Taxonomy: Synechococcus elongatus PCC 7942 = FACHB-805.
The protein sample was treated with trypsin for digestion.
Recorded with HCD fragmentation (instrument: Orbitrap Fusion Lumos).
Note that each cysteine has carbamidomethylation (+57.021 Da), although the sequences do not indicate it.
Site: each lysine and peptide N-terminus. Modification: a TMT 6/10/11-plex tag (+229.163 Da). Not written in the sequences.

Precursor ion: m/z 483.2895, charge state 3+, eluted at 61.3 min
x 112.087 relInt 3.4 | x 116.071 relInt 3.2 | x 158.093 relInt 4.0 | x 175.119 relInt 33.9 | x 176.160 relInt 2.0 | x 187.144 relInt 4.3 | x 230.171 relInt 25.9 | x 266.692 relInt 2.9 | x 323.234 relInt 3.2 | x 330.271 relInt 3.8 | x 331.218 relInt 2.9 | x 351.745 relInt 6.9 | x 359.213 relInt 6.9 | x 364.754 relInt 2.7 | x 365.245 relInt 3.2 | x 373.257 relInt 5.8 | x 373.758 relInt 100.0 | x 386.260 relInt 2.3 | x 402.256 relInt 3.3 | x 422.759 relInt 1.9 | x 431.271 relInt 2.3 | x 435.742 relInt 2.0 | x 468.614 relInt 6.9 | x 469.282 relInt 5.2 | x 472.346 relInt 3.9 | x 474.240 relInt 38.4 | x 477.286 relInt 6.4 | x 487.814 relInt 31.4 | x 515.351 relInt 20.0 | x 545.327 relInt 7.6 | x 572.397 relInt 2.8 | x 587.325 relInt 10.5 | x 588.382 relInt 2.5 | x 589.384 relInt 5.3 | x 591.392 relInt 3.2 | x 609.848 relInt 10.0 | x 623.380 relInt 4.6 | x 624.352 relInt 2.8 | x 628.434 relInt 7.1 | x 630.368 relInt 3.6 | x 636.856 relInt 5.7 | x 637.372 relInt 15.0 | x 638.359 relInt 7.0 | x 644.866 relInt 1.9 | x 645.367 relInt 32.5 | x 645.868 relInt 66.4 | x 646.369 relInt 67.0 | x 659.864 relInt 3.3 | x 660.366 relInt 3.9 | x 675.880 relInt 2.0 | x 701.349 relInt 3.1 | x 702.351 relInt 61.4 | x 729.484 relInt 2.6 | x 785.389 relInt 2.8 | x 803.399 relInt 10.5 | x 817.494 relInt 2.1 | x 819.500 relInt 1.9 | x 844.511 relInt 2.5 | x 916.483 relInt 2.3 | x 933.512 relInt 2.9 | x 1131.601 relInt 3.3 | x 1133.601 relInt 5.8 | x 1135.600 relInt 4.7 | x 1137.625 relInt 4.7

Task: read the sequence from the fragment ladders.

The 3+ precursor ion, m/z 483.2895, has neutral mass 1446.847 Da.

With a proton (1.007) as the starting point, the b ladder from the N-terminus reads:
b1 359.213: +358.206 = E with the terminal +229.16
b2 474.240: +115.027 = D
b3 587.325: +113.085 = L/I
b4 702.351: +115.026 = D
b5 803.399: +101.048 = T
b6 916.483: +113.084 = L/I
(MH+ - H2O) less the final b ion: 513.36 = a gap that fits K(+229.16) + R (order open)

These steps get as far as EDLDTL[gap 513.36], leaving the gaps open. Leu and Ile weigh the same, so both are written L.

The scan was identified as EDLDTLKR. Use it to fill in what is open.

513.36: K(tmt)R, 513.359 by calculation
The peptide's calculated mass is 1446.845 Da.

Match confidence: 99%
Matched peaks:
mz,ion
175.12,y1
266.69,y2(2+)
323.23,y3(2+)
373.76,y4(2+)
431.27,y5(2+)
487.81,y6(2+)
545.33,y7(2+)
359.21,b1
474.24,b2
587.33,b3
702.35,b4
803.40,b5
916.48,b6
637.37,b7(2+)
158.09,y1-NH3
515.35,y2-NH3
628.43,y3-NH3
729.48,y4-NH3
364.75,y4-H2O(2+)
365.25,y4-NH3(2+)
844.51,y5-NH3
422.76,y5-NH3(2+)
785.39,b5-H2O
331.22,a1
477.29,prec-H2O(3+)
572.40,int. TLK
112.09,imm R-NH3
230.17,intact tag